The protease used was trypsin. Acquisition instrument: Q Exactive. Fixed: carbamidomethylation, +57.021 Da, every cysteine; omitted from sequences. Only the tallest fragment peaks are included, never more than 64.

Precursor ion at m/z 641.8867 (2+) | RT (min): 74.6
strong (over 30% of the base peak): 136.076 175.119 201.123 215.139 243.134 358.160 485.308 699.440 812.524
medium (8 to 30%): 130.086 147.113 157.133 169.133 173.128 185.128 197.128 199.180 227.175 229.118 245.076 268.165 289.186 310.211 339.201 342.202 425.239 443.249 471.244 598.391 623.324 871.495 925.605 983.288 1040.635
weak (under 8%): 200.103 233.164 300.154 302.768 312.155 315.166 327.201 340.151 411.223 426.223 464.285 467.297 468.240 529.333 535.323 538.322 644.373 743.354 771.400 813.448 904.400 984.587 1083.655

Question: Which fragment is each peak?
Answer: y5 (485.308) | b3 (358.160) | a2 (215.139) | y8 (812.524) | y7 (699.440) | b2 (243.134) | y2-NH3 (201.123) | y10 (1040.635) | a4 (443.249) | int(DI) (229.118) | y1 (147.113) | int(PV) (197.128) | int(PVA) (268.165) | y6 (598.391) | y3 (289.186) | int(PVAA) (339.201) | int(IL) (227.175) | int(IL-CO) (199.180) | int(PV-CO) (169.133) | y1-NH3 (130.086) | b4 (471.244) | y9 (925.605) | int(DIL) (342.202) | int(ED) (245.076) | int(IPV) (310.211) | b3-H2O (340.151)

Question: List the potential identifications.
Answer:
1. LEDILTIPVAAK: 99%

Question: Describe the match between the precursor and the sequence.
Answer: m/z calculated: 641.8845. Resulting error: +3.5 ppm.